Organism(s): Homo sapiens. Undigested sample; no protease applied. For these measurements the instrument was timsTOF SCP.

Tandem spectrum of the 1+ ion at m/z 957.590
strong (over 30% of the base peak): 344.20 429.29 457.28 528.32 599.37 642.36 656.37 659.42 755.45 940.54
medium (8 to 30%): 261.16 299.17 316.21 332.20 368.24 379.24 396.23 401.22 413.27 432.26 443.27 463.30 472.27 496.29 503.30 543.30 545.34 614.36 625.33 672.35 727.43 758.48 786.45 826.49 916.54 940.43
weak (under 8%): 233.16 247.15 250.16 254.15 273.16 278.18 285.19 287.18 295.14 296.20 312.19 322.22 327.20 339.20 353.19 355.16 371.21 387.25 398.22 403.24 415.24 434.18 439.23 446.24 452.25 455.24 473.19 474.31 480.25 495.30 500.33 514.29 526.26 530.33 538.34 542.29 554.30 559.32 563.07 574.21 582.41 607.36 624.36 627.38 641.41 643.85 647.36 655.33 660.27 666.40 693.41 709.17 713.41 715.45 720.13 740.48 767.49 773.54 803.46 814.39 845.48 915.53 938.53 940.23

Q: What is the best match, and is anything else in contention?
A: AQVPVFLAL (0.99)

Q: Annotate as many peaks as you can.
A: 463.30: y4, 659.42: y6, 758.48: y7, 299.17: b3, 396.23: b4, 495.30: b5, 642.36: b6, 755.45: b7, 826.49: b8, 624.36: b6-H2O, 625.33: b6-NH3, 614.36: a6, 940.54: precursor-NH3, 296.20: internal-VPV, 332.20: internal-FLA, 344.20: internal-PVF, 443.27: internal-VPVF, 457.28: internal-PVFL, 528.32: internal-PVFLA

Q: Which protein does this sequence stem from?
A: Protein sel-1 homolog 1 (SEL1L, Q9UBV2), residues 701 to 709.